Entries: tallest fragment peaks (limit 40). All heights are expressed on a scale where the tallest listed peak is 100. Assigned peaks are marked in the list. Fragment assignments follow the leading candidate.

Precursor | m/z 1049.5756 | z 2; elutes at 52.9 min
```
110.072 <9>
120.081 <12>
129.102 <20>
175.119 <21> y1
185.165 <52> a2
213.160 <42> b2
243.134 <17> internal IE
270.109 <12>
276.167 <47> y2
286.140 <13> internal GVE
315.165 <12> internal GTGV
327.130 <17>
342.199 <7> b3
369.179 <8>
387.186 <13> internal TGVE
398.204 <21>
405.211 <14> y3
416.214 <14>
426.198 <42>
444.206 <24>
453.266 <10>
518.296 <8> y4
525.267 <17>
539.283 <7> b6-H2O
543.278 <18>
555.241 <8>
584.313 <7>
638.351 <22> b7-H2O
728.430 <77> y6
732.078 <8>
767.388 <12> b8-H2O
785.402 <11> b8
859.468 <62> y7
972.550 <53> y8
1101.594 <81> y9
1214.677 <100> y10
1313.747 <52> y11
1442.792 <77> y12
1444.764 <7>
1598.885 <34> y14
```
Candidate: VIEGTGVEVIEIMPILETR
Conf.: confident, 99%
PTMs: none | Molecular formula: C93H160N22O30S | Calculated monoisotopic mass: 2097.1391 Da | Share of listed intensity explained: 77% | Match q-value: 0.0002 | Observed mass: 2097.137 Da | Order not shown by the fragments: V1-I2, G4-T5, G6-V7, P14-I15

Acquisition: The origin of the sample is Pyrococcus furiosus. Conditions of this sample: strain: HisOnly; material: His-tag affinity eluate from cell lysate; genotype: plasmid expressing 6xHis-tag only; treatment: pulldown bait: His-tag only (control); time: 12 hours growth; medium: half-strength SME with yeast extract, peptone, pyruvate; setting: 95 °C, anaerobic. Enzymatic digestion was performed using trypsin. The instrument was Q Exactive HF.